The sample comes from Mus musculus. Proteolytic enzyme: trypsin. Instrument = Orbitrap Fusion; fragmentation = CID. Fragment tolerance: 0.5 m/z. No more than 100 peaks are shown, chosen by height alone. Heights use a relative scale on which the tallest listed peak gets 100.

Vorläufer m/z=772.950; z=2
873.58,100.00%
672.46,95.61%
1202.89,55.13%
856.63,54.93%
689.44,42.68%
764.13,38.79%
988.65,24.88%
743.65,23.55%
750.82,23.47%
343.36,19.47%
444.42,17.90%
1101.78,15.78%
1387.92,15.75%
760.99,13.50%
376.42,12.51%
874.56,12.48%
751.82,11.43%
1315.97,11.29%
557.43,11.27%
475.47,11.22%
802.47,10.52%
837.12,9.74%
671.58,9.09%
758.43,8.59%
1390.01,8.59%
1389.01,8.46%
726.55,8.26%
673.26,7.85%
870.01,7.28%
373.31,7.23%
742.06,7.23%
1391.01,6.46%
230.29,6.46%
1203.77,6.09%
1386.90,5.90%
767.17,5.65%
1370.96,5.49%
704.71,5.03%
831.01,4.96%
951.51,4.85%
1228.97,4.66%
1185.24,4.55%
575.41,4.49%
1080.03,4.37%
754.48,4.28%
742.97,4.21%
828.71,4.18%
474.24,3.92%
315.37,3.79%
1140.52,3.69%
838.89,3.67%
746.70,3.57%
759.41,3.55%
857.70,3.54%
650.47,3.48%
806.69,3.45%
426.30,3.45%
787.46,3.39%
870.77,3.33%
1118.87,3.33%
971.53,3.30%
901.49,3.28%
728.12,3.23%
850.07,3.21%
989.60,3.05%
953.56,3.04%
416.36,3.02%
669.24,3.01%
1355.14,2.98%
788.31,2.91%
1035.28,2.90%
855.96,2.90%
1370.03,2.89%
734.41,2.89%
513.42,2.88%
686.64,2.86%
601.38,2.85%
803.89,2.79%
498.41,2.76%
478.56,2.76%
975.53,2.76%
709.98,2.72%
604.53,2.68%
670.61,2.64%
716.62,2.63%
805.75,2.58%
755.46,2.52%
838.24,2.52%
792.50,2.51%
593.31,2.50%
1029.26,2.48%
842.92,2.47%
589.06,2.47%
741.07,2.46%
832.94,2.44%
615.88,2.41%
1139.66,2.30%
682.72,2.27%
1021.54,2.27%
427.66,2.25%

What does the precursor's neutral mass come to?
It is 1543.885 Da, since (m/z − 1.00728) × 2 gives that value.

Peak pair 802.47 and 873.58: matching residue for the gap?
The gap equals 71.11 and corresponds to alanine (A), which has a residue mass of 71.04.

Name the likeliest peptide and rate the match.
[+229.1629]-LTIDALPFQAAR
How sure: very strong

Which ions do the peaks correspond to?
873.58 (y8) | 672.46 (b4) | 1202.89 (y11) | 856.63 (b6) | 689.44 (y6) | 764.13 (precursor-H2O^2) | 988.65 (y9) | 743.65 (b5) | 343.36 (b1) | 444.42 (b2) | 1101.78 (y10) | 874.56 (y8 iso1) | 557.43 (b3) | 802.47 (y7) | 726.55 (b5-NH3) | 1203.77 (y11 iso1) | 1370.96 (b11) | 575.41 (y5-NH3) | 315.37 (a1) | 857.70 (b6 iso1) | 426.30 (b2-H2O) | 989.60 (y9 iso1) | 416.36 (a2)

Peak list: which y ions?
y6, y7, y8, y9, y10 and y11.

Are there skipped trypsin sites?
None present.